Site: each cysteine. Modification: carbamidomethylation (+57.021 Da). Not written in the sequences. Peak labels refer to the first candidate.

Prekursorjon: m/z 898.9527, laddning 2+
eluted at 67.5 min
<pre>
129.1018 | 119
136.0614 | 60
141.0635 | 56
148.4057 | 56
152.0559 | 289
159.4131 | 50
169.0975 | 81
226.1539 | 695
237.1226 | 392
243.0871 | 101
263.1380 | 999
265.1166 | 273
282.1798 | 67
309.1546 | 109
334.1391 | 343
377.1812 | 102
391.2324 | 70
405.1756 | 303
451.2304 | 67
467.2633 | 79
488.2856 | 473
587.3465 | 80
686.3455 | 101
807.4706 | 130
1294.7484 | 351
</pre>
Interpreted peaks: int(AP) at 169.0975, int(PK) at 226.1539, a2+ at 237.1226, y2+ at 263.1380, b2+ at 265.1166, int(PAI) at 282.1798, b3-H3PO4+ at 334.1391, y3+ at 391.2324, b4-H3PO4+ at 405.1756, y4+ at 488.2856, y5+ at 587.3465, b7-H3PO4+ at 686.3455, y12+ at 1294.7484
Rank 1: TYS(ph)APAINAIQVPKPF
Match probability: 95%
Alternative assignments: nothing close
Mods: phosphorylation on S3 | Chemical formula: C81H126N19O25P | Mass error: -0.1 ppm | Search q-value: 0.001 | Specificity: one end was not made by the enzyme | Residues whose order the peaks leave open: T1-Y2, S3-A4, P5-Q11, P15-F16

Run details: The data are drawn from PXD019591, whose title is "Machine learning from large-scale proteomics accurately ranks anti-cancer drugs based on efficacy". The sample under study is from Homo sapiens. Sample details: material: cancer cell line. Peptides were produced with trypsin as the protease. Source instrument: Q Exactive Plus.